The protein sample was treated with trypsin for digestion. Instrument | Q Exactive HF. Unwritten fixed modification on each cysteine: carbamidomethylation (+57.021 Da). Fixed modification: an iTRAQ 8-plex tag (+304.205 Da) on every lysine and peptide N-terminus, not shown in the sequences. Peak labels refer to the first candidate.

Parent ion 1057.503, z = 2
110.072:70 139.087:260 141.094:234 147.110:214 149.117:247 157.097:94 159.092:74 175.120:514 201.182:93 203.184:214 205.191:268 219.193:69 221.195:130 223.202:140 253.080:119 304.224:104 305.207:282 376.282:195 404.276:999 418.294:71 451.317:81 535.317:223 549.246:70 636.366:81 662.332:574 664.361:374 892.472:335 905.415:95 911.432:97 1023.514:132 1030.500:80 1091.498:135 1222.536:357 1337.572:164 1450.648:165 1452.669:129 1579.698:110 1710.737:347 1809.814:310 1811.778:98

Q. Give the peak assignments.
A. 159.092 (imm W), 175.120 (y1+), 376.282 (a1+), 404.276 (b1+), 535.317 (b2+), 549.246 (y4+), 636.366 (a3+), 662.332 (y5+), 664.361 (b3+), 892.472 (b5+), 905.415 (y7+), 1023.514 (b6+), 1091.498 (y8+), 1222.536 (y9+), 1337.572 (y10+), 1450.648 (y11+), 1452.669 (b9+), 1579.698 (y12+), 1710.737 (y13+)

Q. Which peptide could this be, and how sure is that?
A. VMELDMWQDLQMDR
Confidence: 99%

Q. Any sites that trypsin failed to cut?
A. None were missed.

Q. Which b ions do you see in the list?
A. b1, b2, b3, b5, b6 and b9.

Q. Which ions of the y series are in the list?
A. y1, y4, y5, y7, y8, y9, y10, y11, y12 and y13.